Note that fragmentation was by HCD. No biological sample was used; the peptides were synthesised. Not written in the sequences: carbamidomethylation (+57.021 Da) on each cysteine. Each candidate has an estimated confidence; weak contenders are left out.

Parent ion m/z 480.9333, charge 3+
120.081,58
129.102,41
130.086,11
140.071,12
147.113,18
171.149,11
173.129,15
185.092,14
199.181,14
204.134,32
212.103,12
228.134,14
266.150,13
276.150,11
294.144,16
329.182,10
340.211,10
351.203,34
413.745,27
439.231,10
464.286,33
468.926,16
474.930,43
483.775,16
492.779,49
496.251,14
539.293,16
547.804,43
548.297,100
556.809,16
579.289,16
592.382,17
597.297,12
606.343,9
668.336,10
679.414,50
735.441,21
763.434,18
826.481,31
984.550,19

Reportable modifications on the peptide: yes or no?
No, nothing to report.

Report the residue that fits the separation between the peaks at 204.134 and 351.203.
Taking the difference yields 147.069, in agreement with phenylalanine (F), residue mass 147.068.

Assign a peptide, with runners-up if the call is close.
1) QTVQGTFSKLFGK - 99%

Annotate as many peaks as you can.
120.081 is imm F, 129.102 is y1-H2O, 130.086 is y1-NH3, 147.113 is y1, 204.134 is y2, 212.103 is b2-H2O, 228.134 is int(VQ), 329.182 is b3, 340.211 is y6^2+, 351.203 is y3, 413.745 is y7^2+, 439.231 is b4-H2O, 464.286 is y4, 474.930 is precursor-H2O^3+, 483.775 is y9-H2O^2+, 492.779 is y9^2+, 496.251 is b5-H2O, 547.804 is y10-H2O^2+, 548.297 is y10-NH3^2+, 556.809 is y10^2+, 592.382 is y5, 597.297 is b6-H2O, 606.343 is y11^2+, 679.414 is y6, 826.481 is y7, 984.550 is y9

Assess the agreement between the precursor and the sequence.
m/z (calc) = 480.9330; error = +0.6 ppm.

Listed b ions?
b3.

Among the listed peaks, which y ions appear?
y1, y2, y3, y4, y5, y6, y7, y9, y10 and y11.

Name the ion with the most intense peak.
The signal at m/z 548.297 is annotated y10-NH3^2+: the last 10 residues (QGTFSKLFGK), charge 2+ after loss of ammonia.